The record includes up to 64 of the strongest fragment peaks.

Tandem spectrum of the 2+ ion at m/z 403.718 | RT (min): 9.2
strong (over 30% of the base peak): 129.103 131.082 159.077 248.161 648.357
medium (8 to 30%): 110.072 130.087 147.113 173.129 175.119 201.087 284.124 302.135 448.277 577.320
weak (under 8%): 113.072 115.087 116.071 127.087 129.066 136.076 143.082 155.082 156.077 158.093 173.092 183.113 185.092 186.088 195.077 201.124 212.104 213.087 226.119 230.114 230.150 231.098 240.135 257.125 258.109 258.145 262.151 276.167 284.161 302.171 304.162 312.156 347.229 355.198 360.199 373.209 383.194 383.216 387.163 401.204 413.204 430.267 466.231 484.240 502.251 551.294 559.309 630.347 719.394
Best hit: SAAETVTK
P(correct): 0.99
Formula: C33H59N9O14
Intensity explained: 76%
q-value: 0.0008
Measured neutral mass: 805.421 Da
Ions assigned: {"internal AA-CO": 115.087, "y1-H2O+": 129.103, "y1-NH3+": 130.087, "a2+": 131.082, "internal AA": 143.082, "y1+": 147.113, "b2+": 159.077, "internal AE-CO": 173.092, "internal TV-CO": 173.129, "internal TV-H2O": 183.113, "internal AE": 201.087, "internal TV": 201.124, "b3-H2O+": 212.104, "internal ET-H2O": 213.087, "b3+": 230.114, "y2-H2O+": 230.150, "internal ET": 231.098, "y2+": 248.161, "internal AET-H2O": 284.124, "internal TVT-H2O": 284.161, "internal AET": 302.135, "internal TVT": 302.171, "y3+": 347.229, "y7++": 360.199, "internal AETV": 401.204, "y4-H2O+": 430.267, "y4+": 448.277, "y5-H2O+": 559.309, "y5+": 577.320, "y6-H2O+": 630.347, "y6+": 648.357, "y7+": 719.394}

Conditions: Sample species: Mus musculus. Sample conditions: strain: C57BL/6J; material: isolated lung alveolar type 2 cells; genotype: Sftpc I73T knock-in with Emc3 deletion in AT2 cells (I73T/CreERT;Emc3 flox/flox). enzyme=trypsin. The mass spectrometer used was Q Exactive HF, with HCD as the fragmentation method.